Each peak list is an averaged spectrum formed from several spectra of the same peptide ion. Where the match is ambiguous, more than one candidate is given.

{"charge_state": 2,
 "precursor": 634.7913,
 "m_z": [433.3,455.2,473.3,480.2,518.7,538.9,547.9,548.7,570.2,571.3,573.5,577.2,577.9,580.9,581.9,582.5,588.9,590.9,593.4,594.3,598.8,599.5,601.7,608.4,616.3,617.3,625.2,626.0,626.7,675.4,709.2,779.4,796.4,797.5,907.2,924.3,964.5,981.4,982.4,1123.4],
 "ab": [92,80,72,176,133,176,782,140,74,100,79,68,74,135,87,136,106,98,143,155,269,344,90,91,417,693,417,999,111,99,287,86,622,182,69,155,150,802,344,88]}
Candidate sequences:
1) SSIGQSDNGFEK - almost certain
Mods: none; Molecular formula: C52H81N15O22; Intensity explained: 55%; Bond coverage: 7 of 11; Taxon: Schizosaccharomyces pombe; Order not fixed by the main ion series: G9-K12
Marked peaks: {"y4": 480.2, "y5": 594.3, "y6": 709.2, "y7": 796.4, "y8": 924.3, "y9": 981.4, "y10 2+": 547.9, "b5": 473.3, "b7": 675.4, "y5-NH3": 577.2, "y8-NH3": 907.2, "y10-H2O 2+": 538.9, "b5-H2O": 455.2, "precursor-H2O 2+": 626.0, "y7 13C": 797.5, "y9 13C": 982.4}

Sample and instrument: The sample comes from Schizosaccharomyces pombe. Precursor fragmentation: CID. Expect fragment mass errors of up to 0.5 m/z.